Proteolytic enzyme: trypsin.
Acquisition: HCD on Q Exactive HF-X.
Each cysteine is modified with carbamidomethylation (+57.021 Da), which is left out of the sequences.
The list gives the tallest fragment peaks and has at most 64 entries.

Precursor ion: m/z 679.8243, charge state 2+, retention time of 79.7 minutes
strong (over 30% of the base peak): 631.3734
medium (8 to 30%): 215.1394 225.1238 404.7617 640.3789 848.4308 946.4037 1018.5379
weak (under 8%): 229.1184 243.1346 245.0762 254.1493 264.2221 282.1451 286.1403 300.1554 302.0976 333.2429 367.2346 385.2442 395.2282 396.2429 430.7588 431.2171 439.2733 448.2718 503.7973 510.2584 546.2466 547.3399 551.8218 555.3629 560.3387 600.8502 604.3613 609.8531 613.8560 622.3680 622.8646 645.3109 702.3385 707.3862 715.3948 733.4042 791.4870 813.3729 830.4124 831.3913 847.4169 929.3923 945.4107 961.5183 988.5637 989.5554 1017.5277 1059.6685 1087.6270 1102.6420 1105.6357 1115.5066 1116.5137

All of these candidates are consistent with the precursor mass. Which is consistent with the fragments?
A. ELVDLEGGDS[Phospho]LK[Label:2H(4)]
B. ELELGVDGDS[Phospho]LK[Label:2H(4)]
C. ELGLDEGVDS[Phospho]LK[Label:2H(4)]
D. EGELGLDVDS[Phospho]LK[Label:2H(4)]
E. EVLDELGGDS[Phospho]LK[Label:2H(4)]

ELGLDEGVDS[Phospho]LK[Label:2H(4)], labeled C. Matched b and y ions per candidate: 5 for A, 5 for B, 10 for C, 4 for D and 4 for E.

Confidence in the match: near certain
Explained peaks:
264.22  y2
431.22  y3
546.25  y4
645.31  y5
702.34  y6
831.39  y7
946.40  y8
1116.51  y10
243.13  b2
300.16  b3
333.24  y3-H3PO4
448.27  y4-H3PO4
547.34  y5-H3PO4
604.36  y6-H3PO4
733.40  y7-H3PO4
813.37  y7-H2O
848.43  y8-H3PO4
929.39  y8-NH3
961.52  y9-H3PO4
1018.54  y10-H3PO4
225.12  b2-H2O
282.15  b3-H2O
395.23  b4-H2O
510.26  b5-H2O
215.14  a2
229.12  LD internal
245.08  DE internal
286.14  GLD internal
302.10  DEG internal